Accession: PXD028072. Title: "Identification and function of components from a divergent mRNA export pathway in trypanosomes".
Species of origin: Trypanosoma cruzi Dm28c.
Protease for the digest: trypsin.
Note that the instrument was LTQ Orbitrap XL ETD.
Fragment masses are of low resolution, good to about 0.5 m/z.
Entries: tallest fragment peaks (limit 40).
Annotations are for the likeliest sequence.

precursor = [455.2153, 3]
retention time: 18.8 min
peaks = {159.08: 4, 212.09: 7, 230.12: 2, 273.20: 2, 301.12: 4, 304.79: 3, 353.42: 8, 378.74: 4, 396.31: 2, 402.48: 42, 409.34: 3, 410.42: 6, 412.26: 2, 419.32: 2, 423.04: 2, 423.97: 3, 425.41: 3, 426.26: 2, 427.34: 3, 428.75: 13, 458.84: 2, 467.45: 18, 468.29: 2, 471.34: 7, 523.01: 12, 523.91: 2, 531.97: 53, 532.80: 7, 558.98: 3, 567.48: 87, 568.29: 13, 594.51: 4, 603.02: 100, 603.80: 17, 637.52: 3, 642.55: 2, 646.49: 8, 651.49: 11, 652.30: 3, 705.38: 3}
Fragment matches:
mz,ion
471.34,y4
705.38,y6 +PH
353.42,y6(2+)
410.42,y7(2+) +N
467.45,y8(2+) +N(deam)
567.48,y10(2+) +AE
603.02,y11(2+) +A
402.48,y11(3+)
159.08,b2 +AS
230.12,b3 +A
301.12,b4 +A
212.09,b3-18
412.26,b5-18
Putative IDs:
#1 ASAAEN(deam)NPHPAQR, 0.65
#2 ASAAENN(deam)PHPAQR, 0.30
Observed mass: 1362.624 Da